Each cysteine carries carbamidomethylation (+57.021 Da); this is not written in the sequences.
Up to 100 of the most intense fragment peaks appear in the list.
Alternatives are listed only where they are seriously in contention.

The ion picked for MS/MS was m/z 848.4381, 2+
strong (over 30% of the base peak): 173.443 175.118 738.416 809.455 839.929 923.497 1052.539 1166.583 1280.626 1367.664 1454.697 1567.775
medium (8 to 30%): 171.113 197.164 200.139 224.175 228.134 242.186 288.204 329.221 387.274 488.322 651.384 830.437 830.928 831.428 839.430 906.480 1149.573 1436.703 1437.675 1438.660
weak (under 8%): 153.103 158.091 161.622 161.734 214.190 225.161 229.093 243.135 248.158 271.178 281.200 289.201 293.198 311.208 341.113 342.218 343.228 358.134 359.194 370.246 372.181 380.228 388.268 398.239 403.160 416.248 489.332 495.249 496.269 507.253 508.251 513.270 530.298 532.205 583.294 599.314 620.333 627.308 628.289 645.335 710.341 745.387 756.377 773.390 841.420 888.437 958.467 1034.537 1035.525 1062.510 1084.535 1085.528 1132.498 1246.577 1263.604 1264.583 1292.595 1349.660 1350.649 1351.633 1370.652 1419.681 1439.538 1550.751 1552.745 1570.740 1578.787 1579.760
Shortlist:
- KLSSNNENASYTVLR: 99%
Mods: none
Chemical formula: C71H118N22O26
Calculated monoisotopic mass: 1694.8588 Da
Error: +1.7 ppm
Explained intensity: 73%
Bonds covered: 14 of 14
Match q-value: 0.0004
Protein's organism: Fusobacterium nucleatum
Precursor neutral mass: 1694.862 Da
Residues the ladder does not order: none
Marked peaks: 1454.697 -> y13 | 923.497 -> y8 | 738.416 -> y6 | 809.455 -> y7 | 1052.539 -> y9 | 1367.664 -> y12 | 1166.583 -> y10 | 175.118 -> y1 | 839.929 -> p-NH3^2 | 1567.775 -> y14 | 1280.626 -> y11 | 242.186 -> b2 | 651.384 -> y5 | 488.322 -> y4 | 1437.675 -> y13-NH3 | 288.204 -> y2 | 387.274 -> y3 | 224.175 -> b2-H2O | 329.221 -> b3 | 839.430 -> p-H2O^2 | 1436.703 -> y13-H2O | 906.480 -> y8-NH3 | 1149.573 -> y10-NH3 | 214.190 -> a2 | 225.161 -> b2-NH3 | 1035.525 -> y9-NH3 | 1350.649 -> y12-NH3 | 271.178 -> y2-NH3 | 1034.537 -> y9-H2O | 1550.751 -> y14-NH3 | 513.270 -> b5-NH3 | 1263.604 -> y11-NH3 | 398.239 -> b4-H2O | 1349.660 -> y12-H2O | 627.308 -> b6-NH3 | 773.390 -> b7 | 1292.595 -> b12-NH3 | 311.208 -> b3-H2O | 403.160 -> SSNN internal | 958.467 -> b9 | 370.246 -> y3-NH3 | 358.134 -> NNE internal | 158.091 -> y1-NH3 | 416.248 -> b4 | 530.298 -> b5 | 745.387 -> a7 | 229.093 -> NN internal

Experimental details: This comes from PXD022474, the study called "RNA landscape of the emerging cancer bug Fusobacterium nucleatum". Taxon: Fusobacterium nucleatum subsp. nucleatum ATCC 23726. The protease here was trypsin. Note that the data were acquired on Orbitrap Fusion with HCD fragmentation.